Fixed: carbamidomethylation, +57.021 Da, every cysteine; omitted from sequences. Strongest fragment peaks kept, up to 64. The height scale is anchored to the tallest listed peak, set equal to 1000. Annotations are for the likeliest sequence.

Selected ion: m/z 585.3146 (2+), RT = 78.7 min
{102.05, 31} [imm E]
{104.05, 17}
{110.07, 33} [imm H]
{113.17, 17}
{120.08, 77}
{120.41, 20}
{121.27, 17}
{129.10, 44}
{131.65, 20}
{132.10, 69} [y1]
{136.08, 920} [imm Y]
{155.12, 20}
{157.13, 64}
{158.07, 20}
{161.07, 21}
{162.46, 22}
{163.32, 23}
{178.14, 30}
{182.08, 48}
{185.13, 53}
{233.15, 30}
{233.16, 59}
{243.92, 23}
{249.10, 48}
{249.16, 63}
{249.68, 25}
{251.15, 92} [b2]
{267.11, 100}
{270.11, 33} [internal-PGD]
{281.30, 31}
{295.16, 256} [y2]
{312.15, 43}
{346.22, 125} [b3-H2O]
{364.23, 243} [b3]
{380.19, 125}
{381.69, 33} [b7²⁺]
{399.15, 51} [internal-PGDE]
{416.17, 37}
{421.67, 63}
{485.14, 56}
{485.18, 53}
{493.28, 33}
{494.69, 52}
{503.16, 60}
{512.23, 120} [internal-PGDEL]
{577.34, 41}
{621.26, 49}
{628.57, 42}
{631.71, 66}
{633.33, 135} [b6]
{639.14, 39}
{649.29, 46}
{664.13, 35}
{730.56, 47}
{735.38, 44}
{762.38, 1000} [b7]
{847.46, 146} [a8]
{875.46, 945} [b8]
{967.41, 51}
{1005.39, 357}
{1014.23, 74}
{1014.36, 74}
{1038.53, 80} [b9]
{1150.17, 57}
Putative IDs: {"HLLPGDELYL": "near certain, 99%"}
Mods: none; Chemical formula: C55H84N12O16; Theoretical neutral mass: 1168.6128 Da; Precursor error: +1.6 ppm; Share of listed intensity explained: 64%; Bond coverage: 6 of 9; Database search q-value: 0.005; Stretches of unproven order: H1-L2, P4-D6

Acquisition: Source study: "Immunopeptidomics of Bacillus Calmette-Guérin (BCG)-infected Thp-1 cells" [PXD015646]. Experimental condition: organism: Homo sapiens infected with Mycobacterium bovis BCG; strain: THP-1; material: macrophage-like cells (PMA-differentiated); treatment: infection with BCG-GFP; extract: HLA class I-bound peptides (W6/32 immunoprecipitation); fraction: pooled odd HPLC fractions. Take into account that no protease digestion was applied to these peptides. The mass spectrometer was Orbitrap Fusion Lumos.